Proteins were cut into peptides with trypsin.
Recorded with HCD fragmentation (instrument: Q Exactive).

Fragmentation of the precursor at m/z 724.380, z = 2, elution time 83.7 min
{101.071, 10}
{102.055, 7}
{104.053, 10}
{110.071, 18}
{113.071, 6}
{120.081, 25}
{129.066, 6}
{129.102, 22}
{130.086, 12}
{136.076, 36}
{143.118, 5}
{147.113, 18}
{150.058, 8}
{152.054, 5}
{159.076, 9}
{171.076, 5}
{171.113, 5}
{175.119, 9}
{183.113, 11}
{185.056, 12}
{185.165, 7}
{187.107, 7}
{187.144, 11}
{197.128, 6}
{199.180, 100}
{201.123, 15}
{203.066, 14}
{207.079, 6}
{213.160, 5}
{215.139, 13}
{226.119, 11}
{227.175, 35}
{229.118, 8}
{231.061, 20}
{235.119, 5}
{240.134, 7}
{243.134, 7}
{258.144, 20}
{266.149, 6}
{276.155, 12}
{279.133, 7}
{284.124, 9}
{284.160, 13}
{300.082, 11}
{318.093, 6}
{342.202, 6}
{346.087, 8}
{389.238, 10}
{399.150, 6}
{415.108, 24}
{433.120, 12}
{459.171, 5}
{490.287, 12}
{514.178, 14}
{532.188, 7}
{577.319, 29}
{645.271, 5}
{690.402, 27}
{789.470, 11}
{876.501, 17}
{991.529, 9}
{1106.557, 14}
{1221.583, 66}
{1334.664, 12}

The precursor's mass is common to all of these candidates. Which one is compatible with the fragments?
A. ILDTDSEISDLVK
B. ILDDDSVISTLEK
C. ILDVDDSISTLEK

(B)
b and y ions matched to peaks: 6 for A, 14 for B and 11 for C.

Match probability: 0.99
Ions assigned: immonium E (102.055); y1-H2O (129.102); y1-NH3 (130.086); y1 (147.113); int(IS-H2O) (183.113); int(DS-H2O) (185.056); int(VI-CO) (185.165); int(SV) (187.107); int(TL-CO) (187.144); int(TL-H2O) (197.128); a2 (199.180); int(IS) (201.123); int(DS) (203.066); int(VI) (213.160); int(TL) (215.139); b2 (227.175); int(LD) (229.118); int(DD) (231.061); int(LE) (243.134); y2-H2O (258.144); y2 (276.155); int(DDS-H2O) (300.082); int(DDS) (318.093); b3 (342.202); int(DDD) (346.087); y3 (389.238); int(DDDS) (433.120); int(LDDD) (459.171); y4 (490.287); y5 (577.319); y6 (690.402); y7 (789.470); y8 (876.501); y9 (991.529); y10 (1106.557); y11 (1221.583); y12 (1334.664)